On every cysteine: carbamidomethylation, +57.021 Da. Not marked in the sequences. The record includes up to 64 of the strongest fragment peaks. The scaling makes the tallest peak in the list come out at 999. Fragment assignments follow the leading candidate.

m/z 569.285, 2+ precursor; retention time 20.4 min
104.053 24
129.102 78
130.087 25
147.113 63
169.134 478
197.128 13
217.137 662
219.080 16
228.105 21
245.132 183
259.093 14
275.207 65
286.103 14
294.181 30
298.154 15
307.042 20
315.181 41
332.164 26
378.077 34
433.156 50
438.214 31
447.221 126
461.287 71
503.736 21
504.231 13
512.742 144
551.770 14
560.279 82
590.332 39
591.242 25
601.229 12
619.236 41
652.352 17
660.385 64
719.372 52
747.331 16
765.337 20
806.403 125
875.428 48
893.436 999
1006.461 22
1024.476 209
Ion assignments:
* 104.05 = M immonium
* 129.10 = y1-H2O
* 130.09 = y1-NH3
* 147.11 = y1
* 217.14 = a2
* 219.08 = internal MS
* 245.13 = b2
* 259.09 = internal EE
* 275.21 = y2
* 315.18 = internal WK
* 332.16 = b3
* 433.16 = internal SSEE
* 438.21 = y7-H2O²⁺
* 447.22 = y7²⁺
* 461.29 = y3
* 503.74 = y8-H2O²⁺
* 504.23 = y8-NH3²⁺
* 512.74 = y8²⁺
* 560.28 = parent-H2O²⁺
* 590.33 = y4
* 719.37 = y5
* 806.40 = y6
* 875.43 = y7-H2O
* 893.44 = y7
* 1006.46 = y8-H2O
* 1024.48 = y8
Possible peptides:
* LMSSEEWKK (prob. 0.99)
Chemical formula: C50H80N12O16S | Calculated monoisotopic mass: 1136.5536 Da | Explained intensity: 80% | Bond coverage: 8 of 8 | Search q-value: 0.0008 | Residues the ladder does not order: none

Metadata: Tandem mass spectra were obtained on Orbitrap Fusion ETD by means of HCD fragmentation. These are synthetic peptides, not a digest.